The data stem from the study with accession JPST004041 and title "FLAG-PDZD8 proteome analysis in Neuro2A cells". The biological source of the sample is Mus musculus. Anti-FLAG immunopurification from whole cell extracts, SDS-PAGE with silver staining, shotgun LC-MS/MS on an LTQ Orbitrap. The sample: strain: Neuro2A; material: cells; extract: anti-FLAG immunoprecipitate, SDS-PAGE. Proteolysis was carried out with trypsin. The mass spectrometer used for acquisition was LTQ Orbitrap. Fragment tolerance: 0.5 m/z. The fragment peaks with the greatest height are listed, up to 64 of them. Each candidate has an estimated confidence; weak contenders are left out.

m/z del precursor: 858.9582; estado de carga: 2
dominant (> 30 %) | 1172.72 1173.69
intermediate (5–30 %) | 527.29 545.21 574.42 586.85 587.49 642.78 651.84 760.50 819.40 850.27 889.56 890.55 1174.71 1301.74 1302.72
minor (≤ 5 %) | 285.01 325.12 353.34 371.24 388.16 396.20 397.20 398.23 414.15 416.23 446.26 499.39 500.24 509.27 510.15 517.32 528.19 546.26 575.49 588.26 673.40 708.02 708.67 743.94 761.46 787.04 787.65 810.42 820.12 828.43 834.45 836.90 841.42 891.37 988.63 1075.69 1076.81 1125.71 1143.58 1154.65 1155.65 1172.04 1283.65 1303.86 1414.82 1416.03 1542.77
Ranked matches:
1. SGSALEPSVESVKTGIR, 99%
Chemical formula: C72H125N21O27; Monoisotopic mass: 1715.9054 Da; Precursor mass error: -2.1 ppm; Intensity explained: 74%; Order not fixed by the main ion series: S1-G2, S3-A4, S11-V12, T14-R17
Peaks accounted for: 388.16 (a5); 398.23 (b5-H2O); 416.23 (b5); 446.26 (y4); 517.32 (a6); 527.29 (b6-H2O); 528.19 (b6-H2O M+1); 545.21 (b6); 546.26 (b6 M+1); 574.42 (y5); 575.49 (y5 M+1); 586.85 (y11^2); 642.78 (y12-H2O^2 or y12-NH3^2); 708.02 (y13^2); 760.50 (y7); 761.46 (y7 M+1); 787.04 (y15^2); 810.42 (b9-H2O); 828.43 (b9); 889.56 (y8); 890.55 (y8 M+1); 988.63 (y9); 1075.69 (y10); 1076.81 (y10 M+1); 1143.58 (b12); 1154.65 (y11-H2O); 1155.65 (y11-NH3); 1172.72 (y11); 1173.69 (y11 M+1); 1301.74 (y12); 1302.72 (y12 M+1)